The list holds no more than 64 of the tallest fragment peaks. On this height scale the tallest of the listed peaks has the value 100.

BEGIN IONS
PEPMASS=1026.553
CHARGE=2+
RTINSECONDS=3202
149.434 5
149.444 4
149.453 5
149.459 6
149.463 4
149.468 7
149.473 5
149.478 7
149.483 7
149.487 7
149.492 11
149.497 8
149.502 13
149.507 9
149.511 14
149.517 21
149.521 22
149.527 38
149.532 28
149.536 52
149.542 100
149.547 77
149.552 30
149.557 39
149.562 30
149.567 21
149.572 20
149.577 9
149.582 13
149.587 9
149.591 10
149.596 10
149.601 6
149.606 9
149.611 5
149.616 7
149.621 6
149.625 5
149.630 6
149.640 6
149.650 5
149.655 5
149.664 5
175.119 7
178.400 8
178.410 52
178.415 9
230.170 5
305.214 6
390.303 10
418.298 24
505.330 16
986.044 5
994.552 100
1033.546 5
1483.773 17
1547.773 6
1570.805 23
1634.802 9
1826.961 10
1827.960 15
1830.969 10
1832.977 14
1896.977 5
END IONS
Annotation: y1 = 175.119 | y13 = 1547.773 | y14 = 1634.802 | b1 = 418.298 | b2 = 505.330 | b7 = 1033.546 | y13-CH4SO = 1483.773 | y14-CH4SO = 1570.805 | a1 = 390.303 | p-CH4SO²⁺ = 994.552 | intact tag = 305.214
Peptide call: (+304.21)-ISPSNTELTLM(+15.99)IQER
Chance of being right: 0.65
Not ruled out: other, 0.35
Neutral mass: 2051.091 Da

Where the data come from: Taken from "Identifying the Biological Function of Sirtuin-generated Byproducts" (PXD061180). The specimen is from Homo sapiens. The protease here was trypsin. MS/MS on Orbitrap Fusion Lumos, fragmentation by HCD.